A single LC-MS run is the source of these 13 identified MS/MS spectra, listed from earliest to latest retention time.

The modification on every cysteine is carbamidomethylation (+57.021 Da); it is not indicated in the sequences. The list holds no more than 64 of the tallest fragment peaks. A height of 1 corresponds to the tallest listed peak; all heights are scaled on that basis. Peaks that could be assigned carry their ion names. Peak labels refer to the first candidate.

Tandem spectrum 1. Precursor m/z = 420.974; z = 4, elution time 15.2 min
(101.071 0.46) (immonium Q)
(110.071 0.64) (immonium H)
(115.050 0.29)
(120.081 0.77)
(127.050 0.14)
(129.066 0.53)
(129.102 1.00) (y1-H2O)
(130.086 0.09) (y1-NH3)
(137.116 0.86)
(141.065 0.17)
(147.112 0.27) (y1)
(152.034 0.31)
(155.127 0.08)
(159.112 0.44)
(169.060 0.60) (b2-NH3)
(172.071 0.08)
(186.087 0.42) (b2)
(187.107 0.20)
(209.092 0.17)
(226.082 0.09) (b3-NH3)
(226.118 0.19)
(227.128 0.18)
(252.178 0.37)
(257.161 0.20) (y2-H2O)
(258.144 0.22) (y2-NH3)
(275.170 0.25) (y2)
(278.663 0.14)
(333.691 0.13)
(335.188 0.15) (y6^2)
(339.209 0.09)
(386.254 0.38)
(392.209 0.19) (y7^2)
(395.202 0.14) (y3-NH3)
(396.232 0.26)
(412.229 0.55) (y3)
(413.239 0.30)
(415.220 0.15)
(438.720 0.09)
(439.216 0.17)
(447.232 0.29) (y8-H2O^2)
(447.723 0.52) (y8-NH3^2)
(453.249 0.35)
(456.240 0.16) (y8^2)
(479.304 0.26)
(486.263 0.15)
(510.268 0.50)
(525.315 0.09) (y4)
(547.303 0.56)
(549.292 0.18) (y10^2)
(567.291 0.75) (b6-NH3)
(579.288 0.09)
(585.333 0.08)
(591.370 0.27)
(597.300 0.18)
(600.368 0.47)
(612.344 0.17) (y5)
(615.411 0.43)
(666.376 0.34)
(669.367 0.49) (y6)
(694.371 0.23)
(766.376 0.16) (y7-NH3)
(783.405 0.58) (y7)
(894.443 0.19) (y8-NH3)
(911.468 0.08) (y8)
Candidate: GQGNKVSVQNGSIHQK, firm, 99%
Molecular formula: C69H117N25O24 | Monoisotopic mass: 1679.8703 Da | Share of listed intensity explained: 46%

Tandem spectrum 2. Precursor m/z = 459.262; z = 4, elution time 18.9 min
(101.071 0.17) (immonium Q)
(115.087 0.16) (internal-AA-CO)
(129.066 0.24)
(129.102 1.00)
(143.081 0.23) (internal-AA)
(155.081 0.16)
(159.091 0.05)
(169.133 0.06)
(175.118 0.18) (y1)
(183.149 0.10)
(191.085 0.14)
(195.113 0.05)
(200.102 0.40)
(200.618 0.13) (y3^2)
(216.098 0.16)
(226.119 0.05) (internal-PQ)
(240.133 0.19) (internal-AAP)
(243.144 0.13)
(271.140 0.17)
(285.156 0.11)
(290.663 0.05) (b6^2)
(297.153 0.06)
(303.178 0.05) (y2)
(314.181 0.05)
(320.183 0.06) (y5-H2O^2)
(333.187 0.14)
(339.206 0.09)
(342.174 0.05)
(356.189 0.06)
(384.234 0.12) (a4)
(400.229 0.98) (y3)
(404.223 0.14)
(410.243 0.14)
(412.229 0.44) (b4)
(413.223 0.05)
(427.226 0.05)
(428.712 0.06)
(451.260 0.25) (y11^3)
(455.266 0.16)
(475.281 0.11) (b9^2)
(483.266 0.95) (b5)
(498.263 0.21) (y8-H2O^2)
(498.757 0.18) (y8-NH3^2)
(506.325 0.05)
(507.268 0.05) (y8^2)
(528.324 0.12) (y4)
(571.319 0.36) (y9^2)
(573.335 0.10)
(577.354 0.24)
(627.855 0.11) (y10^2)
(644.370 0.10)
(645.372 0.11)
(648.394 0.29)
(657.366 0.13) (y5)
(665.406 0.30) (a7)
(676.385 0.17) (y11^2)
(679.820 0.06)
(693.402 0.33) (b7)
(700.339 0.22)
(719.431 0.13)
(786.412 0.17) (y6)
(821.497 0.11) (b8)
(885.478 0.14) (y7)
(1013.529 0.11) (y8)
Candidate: RPSAAPIKQVEEKPQR, firm, 99%
Molecular formula: C79H136N26O24 | Monoisotopic mass: 1833.0221 Da | Share of listed intensity explained: 57%

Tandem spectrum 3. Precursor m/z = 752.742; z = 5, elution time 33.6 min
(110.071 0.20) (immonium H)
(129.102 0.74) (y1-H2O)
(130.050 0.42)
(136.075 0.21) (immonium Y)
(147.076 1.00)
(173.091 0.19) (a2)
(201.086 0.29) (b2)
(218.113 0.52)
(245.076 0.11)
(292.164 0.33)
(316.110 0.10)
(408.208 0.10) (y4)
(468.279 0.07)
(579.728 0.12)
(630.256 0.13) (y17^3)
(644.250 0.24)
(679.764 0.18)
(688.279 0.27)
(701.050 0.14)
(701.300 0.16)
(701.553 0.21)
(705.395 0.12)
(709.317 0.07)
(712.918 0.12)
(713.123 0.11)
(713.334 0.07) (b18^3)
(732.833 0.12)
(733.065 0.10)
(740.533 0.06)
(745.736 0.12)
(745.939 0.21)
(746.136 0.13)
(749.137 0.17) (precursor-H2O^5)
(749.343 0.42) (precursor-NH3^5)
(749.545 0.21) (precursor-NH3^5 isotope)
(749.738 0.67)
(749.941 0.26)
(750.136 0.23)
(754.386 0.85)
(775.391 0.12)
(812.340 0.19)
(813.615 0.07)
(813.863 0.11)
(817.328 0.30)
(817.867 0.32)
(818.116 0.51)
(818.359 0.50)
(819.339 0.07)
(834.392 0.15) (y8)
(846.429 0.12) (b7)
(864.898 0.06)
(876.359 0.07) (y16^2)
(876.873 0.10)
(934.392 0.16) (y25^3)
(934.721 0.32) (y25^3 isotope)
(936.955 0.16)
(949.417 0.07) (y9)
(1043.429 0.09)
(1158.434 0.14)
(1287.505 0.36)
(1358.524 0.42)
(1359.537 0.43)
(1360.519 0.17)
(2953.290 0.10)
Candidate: AEYKPEKLPSHSFEIDHEDADKDEDTTSHSSSK, good, 90%
Molecular formula: C159H239N43O63 | Monoisotopic mass: 3758.6820 Da | Share of listed intensity explained: 24%

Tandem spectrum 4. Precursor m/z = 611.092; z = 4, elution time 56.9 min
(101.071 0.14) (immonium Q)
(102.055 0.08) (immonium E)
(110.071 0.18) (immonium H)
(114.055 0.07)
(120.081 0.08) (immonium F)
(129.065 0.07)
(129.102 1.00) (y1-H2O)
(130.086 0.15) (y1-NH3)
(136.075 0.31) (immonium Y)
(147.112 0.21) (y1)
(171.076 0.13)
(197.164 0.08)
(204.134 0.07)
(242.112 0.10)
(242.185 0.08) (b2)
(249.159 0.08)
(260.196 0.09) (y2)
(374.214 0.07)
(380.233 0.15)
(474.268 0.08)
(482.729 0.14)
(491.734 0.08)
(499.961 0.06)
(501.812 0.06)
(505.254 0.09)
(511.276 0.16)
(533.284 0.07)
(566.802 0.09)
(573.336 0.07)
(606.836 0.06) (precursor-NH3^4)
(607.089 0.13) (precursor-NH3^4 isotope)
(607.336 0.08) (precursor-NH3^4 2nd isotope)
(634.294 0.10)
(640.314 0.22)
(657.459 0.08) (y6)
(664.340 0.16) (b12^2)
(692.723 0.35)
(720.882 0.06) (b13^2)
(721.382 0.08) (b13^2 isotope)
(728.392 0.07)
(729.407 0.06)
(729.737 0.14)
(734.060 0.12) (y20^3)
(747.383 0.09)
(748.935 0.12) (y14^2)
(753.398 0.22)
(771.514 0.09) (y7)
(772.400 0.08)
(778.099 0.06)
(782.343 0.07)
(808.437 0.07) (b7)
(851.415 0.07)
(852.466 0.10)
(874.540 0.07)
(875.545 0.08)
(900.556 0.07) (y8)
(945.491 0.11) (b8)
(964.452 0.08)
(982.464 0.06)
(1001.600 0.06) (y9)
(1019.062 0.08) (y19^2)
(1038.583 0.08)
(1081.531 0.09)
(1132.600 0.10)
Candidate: KLYGAQFHPEVGLTENGKVILK, firm, 99%
Molecular formula: C113H181N29O31 | Monoisotopic mass: 2440.3478 Da | Share of listed intensity explained: 49%

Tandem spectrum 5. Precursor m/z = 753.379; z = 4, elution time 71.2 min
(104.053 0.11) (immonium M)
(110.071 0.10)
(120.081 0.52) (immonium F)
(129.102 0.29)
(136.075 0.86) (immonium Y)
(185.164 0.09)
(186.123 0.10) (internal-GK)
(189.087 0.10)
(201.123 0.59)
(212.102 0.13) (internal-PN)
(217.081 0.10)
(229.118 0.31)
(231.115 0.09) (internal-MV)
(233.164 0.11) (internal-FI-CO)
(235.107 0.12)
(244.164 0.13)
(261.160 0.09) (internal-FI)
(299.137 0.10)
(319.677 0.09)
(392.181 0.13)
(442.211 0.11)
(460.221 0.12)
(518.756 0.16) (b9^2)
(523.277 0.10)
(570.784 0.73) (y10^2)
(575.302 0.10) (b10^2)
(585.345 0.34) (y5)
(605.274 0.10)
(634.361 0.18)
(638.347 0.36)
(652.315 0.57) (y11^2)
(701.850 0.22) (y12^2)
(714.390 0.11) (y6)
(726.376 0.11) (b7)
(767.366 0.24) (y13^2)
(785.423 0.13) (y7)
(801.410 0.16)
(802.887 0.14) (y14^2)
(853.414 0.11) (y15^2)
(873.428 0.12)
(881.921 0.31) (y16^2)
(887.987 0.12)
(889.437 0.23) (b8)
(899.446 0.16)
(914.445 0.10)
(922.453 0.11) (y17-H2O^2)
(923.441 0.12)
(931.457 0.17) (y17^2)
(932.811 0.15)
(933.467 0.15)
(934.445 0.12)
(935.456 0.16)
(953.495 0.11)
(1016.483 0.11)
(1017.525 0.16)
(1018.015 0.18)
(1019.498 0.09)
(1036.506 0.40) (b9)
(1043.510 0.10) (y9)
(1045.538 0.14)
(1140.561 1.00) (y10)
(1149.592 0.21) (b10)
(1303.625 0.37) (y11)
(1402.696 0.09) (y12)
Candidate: LGKDPNTYFIVGTAMVYPEEAEPKQGR, firm, 99%
Molecular formula: C135H208N34O42S | Monoisotopic mass: 3009.4906 Da | Share of listed intensity explained: 60%

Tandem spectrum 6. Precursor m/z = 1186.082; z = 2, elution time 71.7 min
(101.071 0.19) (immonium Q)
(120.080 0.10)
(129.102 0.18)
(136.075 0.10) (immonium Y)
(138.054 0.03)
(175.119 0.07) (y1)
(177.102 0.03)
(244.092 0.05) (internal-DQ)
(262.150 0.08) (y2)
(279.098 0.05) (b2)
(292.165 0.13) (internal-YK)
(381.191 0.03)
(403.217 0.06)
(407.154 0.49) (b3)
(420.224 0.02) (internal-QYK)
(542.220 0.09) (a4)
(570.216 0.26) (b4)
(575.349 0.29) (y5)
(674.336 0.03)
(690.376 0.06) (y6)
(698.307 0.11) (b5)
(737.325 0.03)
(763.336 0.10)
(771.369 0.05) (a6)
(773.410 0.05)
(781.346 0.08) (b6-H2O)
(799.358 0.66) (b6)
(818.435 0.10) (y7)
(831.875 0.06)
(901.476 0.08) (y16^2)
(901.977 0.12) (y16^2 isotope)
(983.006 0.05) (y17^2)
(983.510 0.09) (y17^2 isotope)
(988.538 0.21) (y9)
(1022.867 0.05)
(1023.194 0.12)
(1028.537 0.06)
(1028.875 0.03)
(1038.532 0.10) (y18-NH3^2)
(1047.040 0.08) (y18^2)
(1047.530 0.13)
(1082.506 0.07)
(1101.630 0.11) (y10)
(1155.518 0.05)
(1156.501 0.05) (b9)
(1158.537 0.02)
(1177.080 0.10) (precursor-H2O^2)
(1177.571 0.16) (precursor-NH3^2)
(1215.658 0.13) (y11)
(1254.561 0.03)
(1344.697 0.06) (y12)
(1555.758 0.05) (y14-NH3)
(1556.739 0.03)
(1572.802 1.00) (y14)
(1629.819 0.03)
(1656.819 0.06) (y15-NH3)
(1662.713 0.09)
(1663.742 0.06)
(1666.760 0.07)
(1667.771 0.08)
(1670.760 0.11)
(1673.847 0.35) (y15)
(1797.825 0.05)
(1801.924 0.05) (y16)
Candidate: YDQYKTPMENIGLQDSLLSR, firm, 99%
Molecular formula: C103H163N27O35S | Monoisotopic mass: 2370.1526 Da | Share of listed intensity explained: 76%

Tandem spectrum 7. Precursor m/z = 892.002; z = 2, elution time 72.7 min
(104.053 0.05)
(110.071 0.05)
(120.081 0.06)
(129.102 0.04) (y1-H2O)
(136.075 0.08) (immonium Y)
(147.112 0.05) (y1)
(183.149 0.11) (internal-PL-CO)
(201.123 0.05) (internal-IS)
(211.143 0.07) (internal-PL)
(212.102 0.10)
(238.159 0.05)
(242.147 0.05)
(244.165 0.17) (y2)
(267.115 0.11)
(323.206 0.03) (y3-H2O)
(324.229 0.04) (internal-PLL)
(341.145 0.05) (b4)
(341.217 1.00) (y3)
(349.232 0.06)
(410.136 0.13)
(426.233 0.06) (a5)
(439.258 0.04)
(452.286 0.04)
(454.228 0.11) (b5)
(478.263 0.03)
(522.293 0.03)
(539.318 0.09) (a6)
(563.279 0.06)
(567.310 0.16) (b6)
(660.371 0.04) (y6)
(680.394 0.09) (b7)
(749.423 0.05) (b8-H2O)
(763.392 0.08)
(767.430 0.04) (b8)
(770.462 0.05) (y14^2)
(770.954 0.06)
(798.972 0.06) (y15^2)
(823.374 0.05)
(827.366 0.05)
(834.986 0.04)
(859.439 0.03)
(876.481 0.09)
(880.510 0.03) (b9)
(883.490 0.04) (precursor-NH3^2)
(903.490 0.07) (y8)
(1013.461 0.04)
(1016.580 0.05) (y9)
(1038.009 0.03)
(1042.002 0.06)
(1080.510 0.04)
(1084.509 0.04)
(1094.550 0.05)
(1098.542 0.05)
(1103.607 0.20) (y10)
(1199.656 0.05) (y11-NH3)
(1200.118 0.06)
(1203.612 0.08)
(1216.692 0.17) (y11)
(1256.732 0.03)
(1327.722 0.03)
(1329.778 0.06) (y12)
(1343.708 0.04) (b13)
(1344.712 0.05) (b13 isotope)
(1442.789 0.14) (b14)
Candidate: DAGPLLISLKDGYVPPK, firm, 99%
Molecular formula: C83H135N19O24 | Monoisotopic mass: 1781.9927 Da | Share of listed intensity explained: 65%

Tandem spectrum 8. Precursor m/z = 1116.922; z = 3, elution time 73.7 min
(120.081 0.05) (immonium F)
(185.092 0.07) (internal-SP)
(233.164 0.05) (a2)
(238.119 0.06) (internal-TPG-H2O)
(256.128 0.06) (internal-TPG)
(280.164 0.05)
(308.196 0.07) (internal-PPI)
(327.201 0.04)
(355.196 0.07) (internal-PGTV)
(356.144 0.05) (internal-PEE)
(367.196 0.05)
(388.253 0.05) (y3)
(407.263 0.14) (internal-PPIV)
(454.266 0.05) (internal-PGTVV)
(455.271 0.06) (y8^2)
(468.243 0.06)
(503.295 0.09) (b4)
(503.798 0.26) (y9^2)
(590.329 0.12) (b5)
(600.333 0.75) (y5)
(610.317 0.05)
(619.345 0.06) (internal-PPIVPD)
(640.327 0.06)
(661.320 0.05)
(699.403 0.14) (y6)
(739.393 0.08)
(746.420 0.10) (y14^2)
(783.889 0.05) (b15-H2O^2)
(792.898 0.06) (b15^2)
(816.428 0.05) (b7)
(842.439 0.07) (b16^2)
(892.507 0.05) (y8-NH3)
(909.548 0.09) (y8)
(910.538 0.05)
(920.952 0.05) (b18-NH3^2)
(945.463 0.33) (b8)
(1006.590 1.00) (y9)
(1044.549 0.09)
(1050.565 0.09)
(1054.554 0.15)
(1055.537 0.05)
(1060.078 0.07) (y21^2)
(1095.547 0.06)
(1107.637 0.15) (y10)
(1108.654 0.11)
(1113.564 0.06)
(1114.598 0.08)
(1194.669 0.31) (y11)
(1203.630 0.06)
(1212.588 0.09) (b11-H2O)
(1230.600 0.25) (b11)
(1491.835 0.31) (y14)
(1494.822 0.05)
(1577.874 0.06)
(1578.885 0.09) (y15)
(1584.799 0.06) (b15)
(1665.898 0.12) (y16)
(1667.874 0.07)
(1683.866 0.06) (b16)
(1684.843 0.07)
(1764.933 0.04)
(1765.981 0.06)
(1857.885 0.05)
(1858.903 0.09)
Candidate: FLNKSPEEPSTPGTVVSSPSISTPPIVPDIQK, firm, 99%
Molecular formula: C150H242N36O50 | Monoisotopic mass: 3347.7501 Da | Share of listed intensity explained: 76%

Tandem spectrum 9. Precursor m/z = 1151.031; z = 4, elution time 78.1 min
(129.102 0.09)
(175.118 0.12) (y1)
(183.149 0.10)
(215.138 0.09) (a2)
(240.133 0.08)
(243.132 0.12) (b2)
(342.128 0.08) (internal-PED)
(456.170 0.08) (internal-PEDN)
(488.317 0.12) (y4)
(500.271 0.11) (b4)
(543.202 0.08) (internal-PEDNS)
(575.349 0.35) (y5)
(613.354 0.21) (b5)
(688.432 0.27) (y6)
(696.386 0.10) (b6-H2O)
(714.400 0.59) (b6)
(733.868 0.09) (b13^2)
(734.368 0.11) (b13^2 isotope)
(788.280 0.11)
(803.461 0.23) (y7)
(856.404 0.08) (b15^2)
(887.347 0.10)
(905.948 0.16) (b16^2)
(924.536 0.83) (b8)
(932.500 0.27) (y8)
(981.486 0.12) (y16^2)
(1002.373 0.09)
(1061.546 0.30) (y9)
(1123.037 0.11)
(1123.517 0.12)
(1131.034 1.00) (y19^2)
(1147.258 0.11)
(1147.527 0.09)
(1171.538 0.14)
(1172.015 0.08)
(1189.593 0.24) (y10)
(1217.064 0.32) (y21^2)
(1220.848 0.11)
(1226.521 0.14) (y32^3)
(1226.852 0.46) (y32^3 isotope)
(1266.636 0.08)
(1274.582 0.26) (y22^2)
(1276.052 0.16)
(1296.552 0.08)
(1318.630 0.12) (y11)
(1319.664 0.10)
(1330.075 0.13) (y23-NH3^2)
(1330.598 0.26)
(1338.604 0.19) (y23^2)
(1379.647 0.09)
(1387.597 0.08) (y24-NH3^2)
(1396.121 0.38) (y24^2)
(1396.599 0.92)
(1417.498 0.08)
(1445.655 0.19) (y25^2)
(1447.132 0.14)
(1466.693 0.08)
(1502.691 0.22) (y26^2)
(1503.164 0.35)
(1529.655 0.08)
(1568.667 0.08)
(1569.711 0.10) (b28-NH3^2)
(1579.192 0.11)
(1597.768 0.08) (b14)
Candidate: IEEKLTPLPEDNSMNVDQDGDPSDRMEVQEQEEDISSLIR, firm, 99%
Molecular formula: C189H306N52O77S2 | Monoisotopic mass: 4600.1069 Da | Share of listed intensity explained: 68%

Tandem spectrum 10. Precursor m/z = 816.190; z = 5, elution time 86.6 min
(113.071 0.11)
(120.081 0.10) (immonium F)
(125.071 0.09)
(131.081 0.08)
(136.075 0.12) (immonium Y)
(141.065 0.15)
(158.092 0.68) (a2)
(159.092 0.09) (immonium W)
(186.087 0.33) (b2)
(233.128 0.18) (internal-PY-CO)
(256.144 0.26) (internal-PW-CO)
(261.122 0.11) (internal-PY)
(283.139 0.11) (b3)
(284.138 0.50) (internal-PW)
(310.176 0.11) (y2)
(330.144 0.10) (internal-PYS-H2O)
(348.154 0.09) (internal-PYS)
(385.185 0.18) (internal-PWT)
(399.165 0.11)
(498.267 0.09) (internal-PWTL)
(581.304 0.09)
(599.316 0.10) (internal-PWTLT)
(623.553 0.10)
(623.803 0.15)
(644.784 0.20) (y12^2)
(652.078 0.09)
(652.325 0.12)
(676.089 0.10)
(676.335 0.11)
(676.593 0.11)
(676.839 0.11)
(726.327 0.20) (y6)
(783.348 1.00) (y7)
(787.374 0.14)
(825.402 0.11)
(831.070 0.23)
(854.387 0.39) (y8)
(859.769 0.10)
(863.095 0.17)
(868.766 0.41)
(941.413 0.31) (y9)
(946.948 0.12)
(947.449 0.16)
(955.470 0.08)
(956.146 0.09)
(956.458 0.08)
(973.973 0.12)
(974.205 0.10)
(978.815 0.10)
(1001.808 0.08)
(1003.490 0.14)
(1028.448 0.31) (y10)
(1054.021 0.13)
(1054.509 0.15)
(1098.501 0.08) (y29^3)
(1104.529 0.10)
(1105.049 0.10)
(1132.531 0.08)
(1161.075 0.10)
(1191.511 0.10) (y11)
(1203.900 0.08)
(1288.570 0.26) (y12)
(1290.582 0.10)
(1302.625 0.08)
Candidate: NAPWTLTPEFLAEHRIDFVAHDDIPYSSAGSDDVYK, good, 90%
Molecular formula: C185H266N46O59 | Monoisotopic mass: 4075.9228 Da | Share of listed intensity explained: 56%

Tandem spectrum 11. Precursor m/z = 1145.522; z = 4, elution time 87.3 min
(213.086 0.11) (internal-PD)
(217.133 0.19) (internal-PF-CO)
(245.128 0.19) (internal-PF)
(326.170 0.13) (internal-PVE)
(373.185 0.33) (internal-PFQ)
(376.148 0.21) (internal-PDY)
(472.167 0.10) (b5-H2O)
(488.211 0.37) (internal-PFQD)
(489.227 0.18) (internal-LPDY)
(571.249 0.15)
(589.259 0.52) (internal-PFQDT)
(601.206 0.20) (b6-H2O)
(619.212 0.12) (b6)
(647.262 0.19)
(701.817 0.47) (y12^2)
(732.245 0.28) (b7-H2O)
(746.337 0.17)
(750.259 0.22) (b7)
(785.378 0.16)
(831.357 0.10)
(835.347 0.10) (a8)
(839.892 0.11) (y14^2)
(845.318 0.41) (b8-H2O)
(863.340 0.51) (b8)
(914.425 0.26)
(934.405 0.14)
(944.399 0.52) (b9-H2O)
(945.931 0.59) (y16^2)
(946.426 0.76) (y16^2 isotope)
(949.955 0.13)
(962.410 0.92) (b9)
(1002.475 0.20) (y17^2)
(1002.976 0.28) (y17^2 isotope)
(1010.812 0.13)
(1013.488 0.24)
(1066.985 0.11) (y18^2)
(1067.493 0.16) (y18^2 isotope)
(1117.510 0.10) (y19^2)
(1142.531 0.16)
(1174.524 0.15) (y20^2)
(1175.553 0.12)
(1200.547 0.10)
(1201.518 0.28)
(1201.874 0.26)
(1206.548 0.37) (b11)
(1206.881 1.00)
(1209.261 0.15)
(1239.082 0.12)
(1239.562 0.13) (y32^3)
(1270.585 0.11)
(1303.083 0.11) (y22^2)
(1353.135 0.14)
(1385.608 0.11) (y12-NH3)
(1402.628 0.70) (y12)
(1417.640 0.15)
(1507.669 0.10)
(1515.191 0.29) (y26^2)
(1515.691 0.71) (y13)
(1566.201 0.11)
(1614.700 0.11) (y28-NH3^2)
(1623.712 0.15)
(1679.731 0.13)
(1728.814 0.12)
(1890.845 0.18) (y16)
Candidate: SESGEEMLVPFQDTPVEVEQNTELPDYLPEDESPTKEQDK, good, 90%
Molecular formula: C196H300N46O78S | Monoisotopic mass: 4578.0643 Da | Share of listed intensity explained: 70%

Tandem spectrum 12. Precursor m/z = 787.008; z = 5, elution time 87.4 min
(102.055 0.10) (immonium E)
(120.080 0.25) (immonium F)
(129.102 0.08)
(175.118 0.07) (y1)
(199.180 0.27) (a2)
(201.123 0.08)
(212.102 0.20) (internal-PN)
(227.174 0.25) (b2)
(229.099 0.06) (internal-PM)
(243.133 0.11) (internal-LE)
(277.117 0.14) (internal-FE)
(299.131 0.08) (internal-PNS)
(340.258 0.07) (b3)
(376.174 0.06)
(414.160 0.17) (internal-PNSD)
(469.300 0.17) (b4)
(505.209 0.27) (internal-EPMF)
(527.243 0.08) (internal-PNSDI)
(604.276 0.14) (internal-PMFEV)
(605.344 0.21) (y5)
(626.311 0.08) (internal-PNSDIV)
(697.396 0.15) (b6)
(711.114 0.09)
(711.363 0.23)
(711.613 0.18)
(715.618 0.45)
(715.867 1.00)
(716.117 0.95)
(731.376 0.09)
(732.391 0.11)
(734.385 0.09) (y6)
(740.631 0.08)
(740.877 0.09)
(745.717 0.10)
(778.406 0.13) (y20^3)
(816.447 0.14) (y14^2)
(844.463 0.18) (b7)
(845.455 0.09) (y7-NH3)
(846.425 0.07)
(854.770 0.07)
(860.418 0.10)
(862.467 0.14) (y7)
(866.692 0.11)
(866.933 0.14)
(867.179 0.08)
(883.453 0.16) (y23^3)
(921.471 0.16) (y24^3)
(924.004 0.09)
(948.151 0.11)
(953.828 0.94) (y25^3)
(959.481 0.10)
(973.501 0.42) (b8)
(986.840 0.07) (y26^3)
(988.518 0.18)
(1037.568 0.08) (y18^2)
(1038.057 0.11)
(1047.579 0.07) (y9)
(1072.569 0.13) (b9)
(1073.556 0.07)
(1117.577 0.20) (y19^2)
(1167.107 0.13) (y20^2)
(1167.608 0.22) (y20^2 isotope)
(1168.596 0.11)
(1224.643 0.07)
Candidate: LLLEPMFEVPNSDIVCVEVDKEVVEGKKEPGYIR, firm, 99%
Molecular formula: C176H284N42O55S2 | Monoisotopic mass: 3930.0159 Da | Share of listed intensity explained: 56%

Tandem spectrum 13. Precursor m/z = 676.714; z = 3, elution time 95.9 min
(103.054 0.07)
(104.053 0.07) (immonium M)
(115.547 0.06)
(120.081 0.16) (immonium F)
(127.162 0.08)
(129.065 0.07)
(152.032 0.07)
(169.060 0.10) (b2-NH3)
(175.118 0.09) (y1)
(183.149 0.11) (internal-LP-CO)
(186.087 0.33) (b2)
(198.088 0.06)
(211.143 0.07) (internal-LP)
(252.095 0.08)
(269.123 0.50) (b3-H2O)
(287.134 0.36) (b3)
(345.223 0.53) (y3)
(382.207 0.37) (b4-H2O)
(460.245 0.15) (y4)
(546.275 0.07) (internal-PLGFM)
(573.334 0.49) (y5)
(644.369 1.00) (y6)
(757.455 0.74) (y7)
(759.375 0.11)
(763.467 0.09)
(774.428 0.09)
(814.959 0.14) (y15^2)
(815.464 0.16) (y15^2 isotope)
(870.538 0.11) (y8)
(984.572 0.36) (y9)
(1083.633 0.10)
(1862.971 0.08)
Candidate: GQTLPLGFMVNLLALDGLR, firm, 99%
Molecular formula: C92H154N24O25S | Monoisotopic mass: 2027.1238 Da | Share of listed intensity explained: 86%

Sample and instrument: The sample is from Homo sapiens. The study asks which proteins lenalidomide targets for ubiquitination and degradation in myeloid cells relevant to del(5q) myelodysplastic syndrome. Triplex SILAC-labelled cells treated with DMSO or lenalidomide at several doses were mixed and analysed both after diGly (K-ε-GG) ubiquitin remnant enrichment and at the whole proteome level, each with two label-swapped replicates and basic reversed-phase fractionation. Sample details: extract: whole proteome; method: triplex SILAC (light/medium/heavy), basic reversed-phase fractionation, Q Exactive; silac mix: light lenalidomide 1 uM, medium lenalidomide 10 uM, heavy DMSO; fraction: 15. Digest: trypsin. Tandem mass spectra were obtained by HCD.